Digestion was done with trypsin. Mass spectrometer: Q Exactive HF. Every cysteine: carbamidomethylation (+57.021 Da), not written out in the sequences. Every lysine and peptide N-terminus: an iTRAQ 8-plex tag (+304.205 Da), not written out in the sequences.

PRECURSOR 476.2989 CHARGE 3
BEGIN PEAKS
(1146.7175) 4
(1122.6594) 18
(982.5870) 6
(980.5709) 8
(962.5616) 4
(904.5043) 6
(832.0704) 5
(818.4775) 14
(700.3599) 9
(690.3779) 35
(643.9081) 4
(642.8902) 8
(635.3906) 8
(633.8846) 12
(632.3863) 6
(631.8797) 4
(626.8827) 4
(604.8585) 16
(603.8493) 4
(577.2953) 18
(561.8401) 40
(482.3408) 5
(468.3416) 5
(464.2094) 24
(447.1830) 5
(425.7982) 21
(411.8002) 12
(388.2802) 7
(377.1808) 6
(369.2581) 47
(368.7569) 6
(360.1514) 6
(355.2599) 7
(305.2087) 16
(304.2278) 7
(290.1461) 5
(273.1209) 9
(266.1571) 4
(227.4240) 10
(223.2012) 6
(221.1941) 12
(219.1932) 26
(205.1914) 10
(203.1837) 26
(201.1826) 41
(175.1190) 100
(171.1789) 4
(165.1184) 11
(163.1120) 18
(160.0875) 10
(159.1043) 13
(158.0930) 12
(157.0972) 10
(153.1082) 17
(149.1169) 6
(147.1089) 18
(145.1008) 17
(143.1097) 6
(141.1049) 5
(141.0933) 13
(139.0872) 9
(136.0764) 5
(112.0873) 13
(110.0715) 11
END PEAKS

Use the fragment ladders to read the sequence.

The precursor at m/z 476.2989, charge 3+, has a neutral mass of 1425.875 Da.

From a start of water plus a proton (19.018), the y ions read from the C-terminal end:
y1 175.1190: +156.1012 = R
y2 290.1461: +115.0271 = D
y3 377.1808: +87.0347 = S
y4 464.2094: +87.0286 = S
y5 577.2953: +113.0859 = L/I
y6 690.3779: +113.0826 = L/I
Beyond the last y ion, up to the whole peptide (MH+): 736.50 = K(+304.21) with the terminal +304.21

The match is the peptide KLLSSDR. Its calculated mass is 1425.876 Da. The masses do not tell L from I, so that choice is not read from the ladders.

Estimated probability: 99%
Peak annotations: y1 175.1190 | y2 290.1461 | y3 377.1808 | y4 464.2094 | y5 577.2953 | y6 690.3779 | b1^2 369.2581 | b2^2 425.7982 | b3^2 482.3408 | b6^2 626.8827 | y1-NH3 158.0930 | y2-NH3 273.1209 | y3-NH3 360.1514 | y4-NH3 447.1830 | imm. R-NH3 112.0873